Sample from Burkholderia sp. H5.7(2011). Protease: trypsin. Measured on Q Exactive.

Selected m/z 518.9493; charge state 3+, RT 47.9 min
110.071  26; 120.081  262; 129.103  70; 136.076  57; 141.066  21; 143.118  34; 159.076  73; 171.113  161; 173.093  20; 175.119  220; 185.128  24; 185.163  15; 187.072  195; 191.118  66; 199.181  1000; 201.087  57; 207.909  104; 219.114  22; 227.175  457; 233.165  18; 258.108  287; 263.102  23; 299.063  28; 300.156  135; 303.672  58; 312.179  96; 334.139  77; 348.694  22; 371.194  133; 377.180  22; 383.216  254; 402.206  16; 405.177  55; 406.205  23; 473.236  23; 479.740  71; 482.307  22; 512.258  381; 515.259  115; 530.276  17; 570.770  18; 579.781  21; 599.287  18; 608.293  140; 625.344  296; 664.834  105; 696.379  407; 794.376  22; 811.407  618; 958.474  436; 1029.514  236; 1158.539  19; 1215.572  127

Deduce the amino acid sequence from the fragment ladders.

With m/z 518.9493 and charge 3+, the precursor has a neutral mass of 1553.826 Da.

For the y series, read from the C-terminus and start from water plus a proton (19.018):
y1 175.119: +156.101 = R
y2 312.179: +137.060 = H
y3 383.216: +71.037 = A
y4 512.258: +129.042 = E
y5 625.344: +113.086 = L/I
y6 696.379: +71.035 = A
y7 811.407: +115.028 = D
y8 958.474: +147.067 = F
y9 1029.514: +71.040 = A
y11 1215.572: +186.058 = possibly A + D, or E + G
From the end of the y ladder to the whole peptide (MH+): 339.26 = a stretch that the mass alone does not identify

Together the steps give <339.26><186.058>AFDALEAHR, with each open stretch written as its mass. Leu and Ile weigh the same, so both are written L.

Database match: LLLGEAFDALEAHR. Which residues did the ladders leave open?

LLL weighs 339.252, for the gap of 339.26.
GE weighs 186.064, for the gap of 186.058.
The whole peptide comes to 1553.820 Da, against 1553.826 measured.

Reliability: 99%
Fragment ions: 199.181 a2, 811.407 y7, 227.175 b2, 958.474 y8, 696.379 y6, 512.258 y4, 625.344 y5, 258.108 GEA internal, 120.081 immonium F, 383.216 y3, 1029.514 y9, 175.119 y1, 187.072 GE internal, 171.113 LG internal, 608.293 y11 2+, 300.156 LGE internal, 371.194 LGEA internal, 1215.572 y11, 515.259 y9 2+, 664.834 y12 2+, 312.179 y2, 334.139 AFD internal, 159.076 GE-CO internal, 479.740 y8 2+, 191.118 AF-CO internal, 201.087 EA internal, 405.177 GEAF internal, 143.118 LG-CO internal, 110.071 immonium H, 185.128 AL internal, 263.102 FD internal, 406.205 y7 2+, 219.114 AF internal, 348.694 y6 2+, 794.376 y7-NH3, 579.781 y10 2+, 173.093 EA-CO internal, 599.287 y11-H2O 2+, 570.770 y10-H2O 2+